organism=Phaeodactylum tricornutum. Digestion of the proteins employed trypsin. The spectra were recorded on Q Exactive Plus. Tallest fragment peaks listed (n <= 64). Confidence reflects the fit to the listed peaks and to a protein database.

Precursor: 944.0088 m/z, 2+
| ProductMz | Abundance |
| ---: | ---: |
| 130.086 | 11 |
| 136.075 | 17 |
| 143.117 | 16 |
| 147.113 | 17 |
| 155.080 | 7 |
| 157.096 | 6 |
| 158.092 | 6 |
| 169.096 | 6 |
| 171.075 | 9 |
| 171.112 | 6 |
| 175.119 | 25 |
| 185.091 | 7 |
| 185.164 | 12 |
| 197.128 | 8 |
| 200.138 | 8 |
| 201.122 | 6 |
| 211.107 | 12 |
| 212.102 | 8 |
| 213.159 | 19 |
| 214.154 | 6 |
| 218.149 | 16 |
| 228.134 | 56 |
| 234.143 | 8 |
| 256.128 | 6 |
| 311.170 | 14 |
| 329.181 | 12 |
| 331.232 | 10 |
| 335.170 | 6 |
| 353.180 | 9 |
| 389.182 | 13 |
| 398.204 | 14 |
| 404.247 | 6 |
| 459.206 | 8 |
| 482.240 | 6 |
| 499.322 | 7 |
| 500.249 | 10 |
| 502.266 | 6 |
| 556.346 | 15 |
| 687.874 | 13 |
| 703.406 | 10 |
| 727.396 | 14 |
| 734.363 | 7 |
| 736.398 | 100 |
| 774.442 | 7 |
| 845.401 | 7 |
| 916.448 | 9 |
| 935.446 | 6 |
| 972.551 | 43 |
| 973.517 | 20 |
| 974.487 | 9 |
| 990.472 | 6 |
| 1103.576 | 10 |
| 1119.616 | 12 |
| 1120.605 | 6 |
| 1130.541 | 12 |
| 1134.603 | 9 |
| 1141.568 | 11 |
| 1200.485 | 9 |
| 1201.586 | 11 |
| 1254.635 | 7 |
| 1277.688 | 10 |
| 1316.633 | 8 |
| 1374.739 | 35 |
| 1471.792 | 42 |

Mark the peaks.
{"147.113": "y1+", "218.149": "y2+", "331.232": "y3+", "499.322": "y5+", "556.346": "y6+", "703.406": "y7+", "774.442": "y8+", "972.551": "y10+", "1119.616": "y11+", "1277.688": "y13+", "1374.739": "y14+", "687.874": "y14++", "1471.792": "y15+", "736.398": "y15++", "228.134": "b2+", "329.181": "b3+", "130.086": "y1-NH3+", "201.122": "y2-NH3+", "727.396": "y15-H2O++", "211.107": "b2-NH3+", "311.170": "b3-H2O+", "398.204": "b4-H2O+", "200.138": "a2+", "155.080": "int(PG)", "157.096": "int(SP-CO)", "169.096": "int(PA)", "185.091": "int(SP)", "256.128": "int(PGT)", "353.180": "int(PPGT)", "500.249": "int(PPGTF)"}

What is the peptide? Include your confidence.
- VQTSPPGTFPTAFGPALAK | confident

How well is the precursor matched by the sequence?
Referenced to the computed m/z of 944.0042, the error is +4.9 ppm.